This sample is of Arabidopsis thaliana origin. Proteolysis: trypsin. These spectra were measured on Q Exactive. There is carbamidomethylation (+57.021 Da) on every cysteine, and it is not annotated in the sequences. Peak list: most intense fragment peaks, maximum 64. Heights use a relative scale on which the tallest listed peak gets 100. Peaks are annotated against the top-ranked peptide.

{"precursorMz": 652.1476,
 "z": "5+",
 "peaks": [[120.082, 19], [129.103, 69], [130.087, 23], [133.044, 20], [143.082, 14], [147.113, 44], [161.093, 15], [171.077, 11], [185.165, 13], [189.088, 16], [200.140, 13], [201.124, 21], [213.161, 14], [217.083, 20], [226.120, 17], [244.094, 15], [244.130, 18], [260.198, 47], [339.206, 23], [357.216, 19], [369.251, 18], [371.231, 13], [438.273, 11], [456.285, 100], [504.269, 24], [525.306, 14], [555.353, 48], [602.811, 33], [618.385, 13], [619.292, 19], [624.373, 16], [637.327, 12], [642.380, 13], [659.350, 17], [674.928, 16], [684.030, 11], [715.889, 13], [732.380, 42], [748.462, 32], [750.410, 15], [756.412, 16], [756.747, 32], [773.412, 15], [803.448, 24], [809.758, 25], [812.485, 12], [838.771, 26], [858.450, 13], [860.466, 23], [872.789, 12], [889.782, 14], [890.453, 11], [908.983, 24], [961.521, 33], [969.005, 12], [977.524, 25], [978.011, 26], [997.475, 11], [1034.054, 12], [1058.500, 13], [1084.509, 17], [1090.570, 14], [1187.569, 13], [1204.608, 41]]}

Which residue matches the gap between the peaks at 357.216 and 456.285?
A residue mass of 99.068, that of valine (V), matches the observed gap of 99.069.

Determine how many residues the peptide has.
Its length is 29 residues.

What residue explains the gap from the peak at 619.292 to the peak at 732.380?
Delta = 113.088; match: leucine or isoleucine (L/I) (residue mass 113.084).

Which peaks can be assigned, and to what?
y1 +K 147.113, y2 +I 260.198, y4 +DE 504.269, y5 +D 619.292, y6 +L 732.380, y7 +K 860.466, y8 +T 961.521, y9 +E 1090.570, y10 +N 1204.608, y10(2+) 602.811, y11(2+) +I 659.350, y12(2+) +L 715.889, y13(2+) +D 773.412, y15(2+) +AV 858.450, y16(2+) +T 908.983, y17(2+) +H 977.524, y18(2+) +L 1034.054, y20(3+) +SL 756.412, y21(3+) +C 809.758, y22(3+) +S 838.771, b2 +DK 244.130, b3 +L 357.216, b4 +V 456.285, b5 +V 555.353, b6 +S 642.380, y1-H2O 129.103, y1-NH3 130.087, y3-H2O 371.231, y10-NH3 1187.569, y17-NH3(2+) 969.005, b2-H2O 226.120, b3-H2O 339.206, b4-H2O 438.273, b6-H2O 624.373, int(ST-CO) 161.093, int(ST-H2O) 171.077, int(LV-CO) 185.165, int(ST) 189.088, int(SL) 201.124, int(LV) 213.161, int(NE) 244.094, imm C(cam) 133.044, y20(3+) isotope 756.747

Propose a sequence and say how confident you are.
DKLVVSTSCSLLHTAVDLINETKLDDEIK (confident, 99%)

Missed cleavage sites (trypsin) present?
missed=2; after K2 and K23.